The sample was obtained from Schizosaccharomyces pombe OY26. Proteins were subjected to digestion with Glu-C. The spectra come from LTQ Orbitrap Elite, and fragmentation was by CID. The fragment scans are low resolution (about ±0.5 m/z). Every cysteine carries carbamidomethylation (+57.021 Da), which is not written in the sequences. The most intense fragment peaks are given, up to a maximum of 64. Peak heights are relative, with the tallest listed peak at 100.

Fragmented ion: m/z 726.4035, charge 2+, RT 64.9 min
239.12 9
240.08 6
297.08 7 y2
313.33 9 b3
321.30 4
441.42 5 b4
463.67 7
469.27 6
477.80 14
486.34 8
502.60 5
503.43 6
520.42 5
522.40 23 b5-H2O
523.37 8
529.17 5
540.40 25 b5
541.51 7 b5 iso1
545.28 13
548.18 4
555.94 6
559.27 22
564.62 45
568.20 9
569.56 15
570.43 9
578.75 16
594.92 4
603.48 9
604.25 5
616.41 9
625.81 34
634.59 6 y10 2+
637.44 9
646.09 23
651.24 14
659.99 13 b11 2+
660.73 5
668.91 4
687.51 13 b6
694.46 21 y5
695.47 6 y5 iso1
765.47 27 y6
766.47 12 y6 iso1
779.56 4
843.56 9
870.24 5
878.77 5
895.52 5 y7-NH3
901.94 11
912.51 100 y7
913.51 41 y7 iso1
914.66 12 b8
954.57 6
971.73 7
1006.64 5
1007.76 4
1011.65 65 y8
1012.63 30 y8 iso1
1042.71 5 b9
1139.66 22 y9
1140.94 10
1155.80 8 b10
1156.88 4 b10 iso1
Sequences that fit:
1) AIQKVFARQIYD - 99%
Modifications: none
Chemical formula: C67H106N18O18
Calculated mass: 1450.7932 Da
Precursor mass error: -0.6 ppm
Share of listed intensity explained: 54%
From protein: Enolase 1-1 (eno101, P40370)
Organism: Schizosaccharomyces pombe
Precursor neutral mass: 1450.792 Da
Specificity: one end was not made by the enzyme
Order not shown by the fragments: A1-I2